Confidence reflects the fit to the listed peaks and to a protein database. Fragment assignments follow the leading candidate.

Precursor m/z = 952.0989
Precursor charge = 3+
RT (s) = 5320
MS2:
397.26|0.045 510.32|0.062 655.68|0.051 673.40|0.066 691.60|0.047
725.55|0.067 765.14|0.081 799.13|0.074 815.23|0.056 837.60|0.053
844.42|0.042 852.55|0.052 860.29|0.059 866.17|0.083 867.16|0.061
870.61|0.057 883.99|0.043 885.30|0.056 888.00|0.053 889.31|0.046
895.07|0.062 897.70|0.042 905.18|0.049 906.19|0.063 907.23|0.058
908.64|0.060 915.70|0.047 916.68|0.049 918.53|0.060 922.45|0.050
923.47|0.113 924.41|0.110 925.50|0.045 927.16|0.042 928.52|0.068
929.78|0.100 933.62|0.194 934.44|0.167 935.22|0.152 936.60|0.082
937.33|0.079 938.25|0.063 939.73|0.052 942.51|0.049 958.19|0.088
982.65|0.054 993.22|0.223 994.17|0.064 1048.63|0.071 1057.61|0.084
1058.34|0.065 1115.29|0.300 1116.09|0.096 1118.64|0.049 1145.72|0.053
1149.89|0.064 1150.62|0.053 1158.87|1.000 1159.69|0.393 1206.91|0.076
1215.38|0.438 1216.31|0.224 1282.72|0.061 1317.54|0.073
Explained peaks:
* 765.14 = y13++
* 922.45 = b9-H2O
* 936.60 = b17++
* 982.65 = y9
* 993.22 = y18++
* 1057.61 = y19++
* 1115.29 = y20++
* 1145.72 = y10
* 1158.87 = y21++
* 1215.38 = y22++
* 1282.72 = y11
First choice: GYGFISDEAGNDVFVHYSGLNMEGFK picked at isotope +1 [0.65]; else GYGFISDEAGN(deam)DVFVHYSGLNMEGFK [0.20]
Source protein: Cold shock protein (Beta-ribbon, CspA family) (SAMN02745229_03043, A0A1M6AVD0) | Protein positions: 14-39 | Organism: Butyrivibrio fibrisolvens

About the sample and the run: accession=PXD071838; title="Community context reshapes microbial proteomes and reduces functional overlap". For digestion, trypsin was used. The experiment used CID for fragmentation. Expect fragment mass errors of up to 0.5 m/z.